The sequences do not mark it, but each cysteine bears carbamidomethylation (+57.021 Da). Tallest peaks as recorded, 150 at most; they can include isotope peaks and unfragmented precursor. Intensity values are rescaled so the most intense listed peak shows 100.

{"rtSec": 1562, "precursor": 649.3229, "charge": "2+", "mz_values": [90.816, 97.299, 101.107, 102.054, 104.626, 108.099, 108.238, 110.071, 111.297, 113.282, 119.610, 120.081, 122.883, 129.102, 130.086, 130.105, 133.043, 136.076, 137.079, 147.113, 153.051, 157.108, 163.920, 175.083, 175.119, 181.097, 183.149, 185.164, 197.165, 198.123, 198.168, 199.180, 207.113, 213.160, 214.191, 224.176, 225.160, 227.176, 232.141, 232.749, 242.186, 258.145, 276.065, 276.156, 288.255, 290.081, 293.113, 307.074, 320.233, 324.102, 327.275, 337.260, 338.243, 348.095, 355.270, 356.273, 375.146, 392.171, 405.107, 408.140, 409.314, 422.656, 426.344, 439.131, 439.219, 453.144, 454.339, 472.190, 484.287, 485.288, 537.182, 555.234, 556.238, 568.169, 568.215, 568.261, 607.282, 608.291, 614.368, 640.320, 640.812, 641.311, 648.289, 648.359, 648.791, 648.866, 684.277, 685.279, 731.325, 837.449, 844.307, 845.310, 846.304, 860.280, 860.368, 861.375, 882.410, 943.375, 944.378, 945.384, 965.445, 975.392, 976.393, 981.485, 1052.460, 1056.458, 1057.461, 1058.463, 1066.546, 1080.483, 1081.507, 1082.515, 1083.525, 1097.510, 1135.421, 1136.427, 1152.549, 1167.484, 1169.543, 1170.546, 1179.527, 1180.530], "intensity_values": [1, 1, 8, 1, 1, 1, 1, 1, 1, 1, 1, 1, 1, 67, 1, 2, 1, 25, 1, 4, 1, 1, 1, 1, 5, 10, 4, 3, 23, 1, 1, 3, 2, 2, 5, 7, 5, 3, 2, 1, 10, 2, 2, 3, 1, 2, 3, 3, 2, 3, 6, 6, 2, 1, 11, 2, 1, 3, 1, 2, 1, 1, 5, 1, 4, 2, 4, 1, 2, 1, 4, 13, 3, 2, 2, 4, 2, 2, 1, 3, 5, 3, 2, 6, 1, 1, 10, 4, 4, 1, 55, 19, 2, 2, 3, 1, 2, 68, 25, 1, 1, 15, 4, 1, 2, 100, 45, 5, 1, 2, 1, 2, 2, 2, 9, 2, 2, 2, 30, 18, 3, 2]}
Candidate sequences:
  KIIVCEYCGR - confident
Mods: only the fixed ones
Calculated monoisotopic mass: 1296.6319 Da
Mass error: -0.5 ppm
Share of listed intensity explained: 68%
Bond coverage: 9 of 9
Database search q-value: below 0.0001
Neutral mass: 1296.631 Da
Matched peaks: y8 at 1056.46, y7 at 943.38, y6 at 844.31, y8 13C at 1057.46, y9 at 1169.54, imm. Y at 136.08, y7 13C at 944.38, y6 13C at 845.31, y9 13C at 1170.55, y4 at 555.23, b3 at 355.27, y5 at 684.28, b2 at 242.19, a1 at 101.11, b2-H2O at 224.18, b3-H2O at 337.26, a3 at 327.28, a4 at 426.34, a2 at 214.19, y8 13C2 at 1058.46, b2-NH3 at 225.16, precursor-NH3(2+) at 640.81, y1 at 175.12, b4 at 454.34, y5 13C at 685.28, precursor-H2O(2+) at 640.32, y3 at 392.17, int(II) at 227.18, precursor-NH3(2+) 13C at 641.31, int(EY) at 293.11, int(IV-CO) at 185.16, y4 13C at 556.24, int(II-CO) at 199.18, y2 at 232.14, int(IV) at 213.16, b3-NH3 at 338.24, b3 13C at 356.27, int(CEY) at 453.14, int(CE) at 290.08, y7(2+) at 472.19, imm. C(cam) at 133.04, b5 at 614.37, y6(2+) at 422.66, imm. Y 13C at 137.08, y7 13C2 at 945.38, y3-NH3 at 375.15, imm. E at 102.05, y1-H2O at 157.11
Further peaks fit a co-eluting peptide: YCDEYEYEK [z=2] - y1 at 147.11, y2 at 276.16, b2 at 324.10, b3 at 439.13, y3 at 439.22, b4 at 568.17, y4 at 568.26, y5 at 731.33, b6 at 860.28, y6 at 860.37, y7 at 975.39, y8 at 1135.42

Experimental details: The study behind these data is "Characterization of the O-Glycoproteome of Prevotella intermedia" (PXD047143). Sample source (organism): Prevotella intermedia ATCC 25611 = DSM 20706. Sample conditions: strain: ATCC 25611. The peptides result from digestion with trypsin. MS used: Orbitrap Fusion Lumos.